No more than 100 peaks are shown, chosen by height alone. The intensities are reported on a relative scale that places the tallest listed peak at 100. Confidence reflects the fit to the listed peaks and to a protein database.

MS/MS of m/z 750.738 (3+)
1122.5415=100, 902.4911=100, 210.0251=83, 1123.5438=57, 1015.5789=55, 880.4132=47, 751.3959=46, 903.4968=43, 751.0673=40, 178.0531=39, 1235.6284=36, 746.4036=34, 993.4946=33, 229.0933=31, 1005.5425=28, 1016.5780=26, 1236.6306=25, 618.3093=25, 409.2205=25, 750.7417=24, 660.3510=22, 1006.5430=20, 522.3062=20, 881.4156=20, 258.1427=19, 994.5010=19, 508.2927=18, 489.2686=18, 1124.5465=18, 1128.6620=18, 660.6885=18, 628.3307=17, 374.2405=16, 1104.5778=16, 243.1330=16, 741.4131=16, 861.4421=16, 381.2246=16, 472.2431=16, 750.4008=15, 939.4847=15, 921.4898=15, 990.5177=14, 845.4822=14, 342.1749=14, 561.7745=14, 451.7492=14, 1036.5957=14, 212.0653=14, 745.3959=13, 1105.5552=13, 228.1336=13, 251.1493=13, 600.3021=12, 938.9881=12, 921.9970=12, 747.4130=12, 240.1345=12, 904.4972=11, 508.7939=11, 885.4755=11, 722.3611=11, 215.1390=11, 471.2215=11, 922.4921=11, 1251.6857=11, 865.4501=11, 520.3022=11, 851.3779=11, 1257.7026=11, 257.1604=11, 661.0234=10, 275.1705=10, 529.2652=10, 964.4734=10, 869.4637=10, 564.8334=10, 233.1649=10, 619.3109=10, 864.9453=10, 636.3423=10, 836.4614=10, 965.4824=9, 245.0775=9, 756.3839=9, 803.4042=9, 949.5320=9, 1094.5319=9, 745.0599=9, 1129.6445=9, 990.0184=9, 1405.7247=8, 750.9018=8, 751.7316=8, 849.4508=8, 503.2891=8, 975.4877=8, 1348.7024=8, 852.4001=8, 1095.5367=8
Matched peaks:
ion	m/z
internal TL	215.1390
internal LN	228.1336
internal EL	243.1330
internal DE	245.0775
internal LH	251.1493
y2-H2O	257.1604
y2-NH3	258.1427
y2	275.1705
y3	374.2405
a4	381.2246
b4	409.2205
y8²⁺	451.7492
y4-NH3	472.2431
y4	489.2686
y9²⁺	508.2927
y9²⁺ M+1	508.7939
b5	522.3062
b10²⁺	561.7745
y10²⁺	564.8334
y5-H2O	600.3021
y5	618.3093
y5 M+1	619.3109
b6	636.3423
y17³⁺	660.3510
y17³⁺ M+1	660.6885
y17³⁺ M+2	661.0234
y13-H2O²⁺	741.4131
prec-NH3³⁺	745.0599
prec-NH3³⁺ M+1	745.3959
y6	746.4036
y6 M+1	747.4130
y7	845.4822
y15²⁺	864.9453
y15²⁺ M+1	865.4501
b8	880.4132
b8 M+1	881.4156
y8-NH3	885.4755
y8	902.4911
y8 M+1	903.4968
y8 M+2	904.4972
y16²⁺	921.4898
y16²⁺ M+1	921.9970
y16²⁺ M+2	922.4921
b17²⁺	938.9881
b17²⁺ M+1	939.4847
b9-H2O	975.4877
b9	993.4946
b9 M+1	994.5010
y9	1015.5789
y9 M+1	1016.5780
b10	1122.5415
b10 M+1	1123.5438
b10 M+2	1124.5465
y10	1128.6620
b11	1235.6284
b11 M+1	1236.6306
y11	1257.7026
b12	1348.7024
b13	1405.7247
Putative peptide: GTLHLNDELEILGVKEDVQK
How sure: 99%
Modifications: none; Monoisotopic mass: 2249.1903 Da; Explained intensity: 65%; Bond coverage: 15 of 19; Neutral mass: 2249.192 Da; Order not shown by the fragments: G1-L3, D7-E8, Q19-K20

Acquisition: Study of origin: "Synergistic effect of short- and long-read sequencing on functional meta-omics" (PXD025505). Sample conditions: organism: human gut metagenome; material: feces; clinical group: healthy; extract: protein fraction from sequential DNA/RNA/protein extraction, in-gel tryptic digest. Digestion enzyme: trypsin. Spectrometer: Q Exactive HF.